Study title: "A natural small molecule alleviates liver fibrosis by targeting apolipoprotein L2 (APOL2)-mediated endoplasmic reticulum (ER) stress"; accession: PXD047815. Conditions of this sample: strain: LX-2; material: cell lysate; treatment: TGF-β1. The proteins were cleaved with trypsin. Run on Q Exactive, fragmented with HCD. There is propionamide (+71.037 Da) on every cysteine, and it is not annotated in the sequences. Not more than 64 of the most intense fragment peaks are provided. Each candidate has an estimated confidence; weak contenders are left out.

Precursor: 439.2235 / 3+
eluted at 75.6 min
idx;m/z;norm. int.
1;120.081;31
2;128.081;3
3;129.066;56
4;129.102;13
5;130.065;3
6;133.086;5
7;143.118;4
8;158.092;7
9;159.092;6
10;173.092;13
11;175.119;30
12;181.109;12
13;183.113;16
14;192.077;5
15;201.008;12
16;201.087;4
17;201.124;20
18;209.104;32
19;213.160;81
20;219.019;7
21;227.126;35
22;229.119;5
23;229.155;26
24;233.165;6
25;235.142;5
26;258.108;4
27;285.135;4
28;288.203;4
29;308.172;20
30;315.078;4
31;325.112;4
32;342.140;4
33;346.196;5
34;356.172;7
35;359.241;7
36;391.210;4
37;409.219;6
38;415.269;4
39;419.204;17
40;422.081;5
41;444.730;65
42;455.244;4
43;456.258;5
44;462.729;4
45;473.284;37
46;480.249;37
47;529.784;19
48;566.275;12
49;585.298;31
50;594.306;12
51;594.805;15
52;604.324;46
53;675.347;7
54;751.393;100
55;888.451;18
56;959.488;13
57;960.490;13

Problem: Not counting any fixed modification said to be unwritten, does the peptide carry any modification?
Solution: No, there is none to report.

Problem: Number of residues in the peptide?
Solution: It has 12 residues.

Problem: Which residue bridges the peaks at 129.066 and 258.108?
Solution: Taking the difference yields 129.042, in agreement with glutamate (E), residue mass 129.043.

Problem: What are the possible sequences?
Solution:
1. GAEVAHFMNALR	99%

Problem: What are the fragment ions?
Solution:
m/z 120.081: immonium F
m/z 129.066: b2
m/z 158.092: y1-17
m/z 173.092: internal-AE-28
m/z 175.119: y1
m/z 181.109: internal-AH-28
m/z 201.087: internal-AE
m/z 201.124: internal-EV-28
m/z 209.104: internal-AH
m/z 229.119: internal-EV
m/z 258.108: b3
m/z 285.135: internal-HF
m/z 288.203: y2
m/z 308.172: internal-VAH
m/z 356.172: internal-AHF
m/z 359.241: y3
m/z 444.730: y7^2+
m/z 455.244: internal-VAHF
m/z 456.258: y4-17
m/z 473.284: y4
m/z 480.249: y8^2+
m/z 529.784: y9^2+
m/z 585.298: y10-18^2+
m/z 594.306: y10^2+
m/z 594.805: y10^2+ isotope
m/z 604.324: y5
m/z 751.393: y6
m/z 888.451: y7
m/z 959.488: y8
m/z 960.490: y8 isotope

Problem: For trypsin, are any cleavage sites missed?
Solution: None.

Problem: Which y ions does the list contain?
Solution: y1, y2, y3, y4, y5, y6, y7, y8, y9 and y10.